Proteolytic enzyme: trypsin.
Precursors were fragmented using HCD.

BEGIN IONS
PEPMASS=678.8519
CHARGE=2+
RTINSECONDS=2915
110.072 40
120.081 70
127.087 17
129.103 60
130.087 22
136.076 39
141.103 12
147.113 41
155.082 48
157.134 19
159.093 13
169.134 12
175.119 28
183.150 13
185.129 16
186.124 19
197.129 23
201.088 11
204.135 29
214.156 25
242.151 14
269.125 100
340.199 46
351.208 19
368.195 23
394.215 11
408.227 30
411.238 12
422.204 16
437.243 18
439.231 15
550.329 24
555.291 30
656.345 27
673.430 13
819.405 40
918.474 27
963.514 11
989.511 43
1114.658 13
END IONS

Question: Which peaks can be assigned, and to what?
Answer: 147.113 is y1; 204.135 is y2; 408.227 is y4; 555.291 is y5; 656.345 is y6; 819.405 is y7; 918.474 is y8; 989.511 is y9; 155.082 is b2; 269.125 is b3; 368.195 is b4; 439.231 is b5; 129.103 is y1-18; 130.087 is y1-17; 186.124 is y2-18; 422.204 is b5-17; 127.087 is a2; 340.199 is a4; 411.238 is a5; 120.081 is imm. F; 136.076 is imm. Y

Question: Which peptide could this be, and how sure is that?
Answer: PGNVAVYTFGFGK (secure)

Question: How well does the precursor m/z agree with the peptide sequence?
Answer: Calculated m/z: 678.8510; error: +1.4 ppm.

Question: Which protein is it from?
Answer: VWFA domain-containing protein (CFC21_095037, A0A9R1LPB3), residues 178 to 190; the same sequence is also encoded elsewhere (other genes: 2).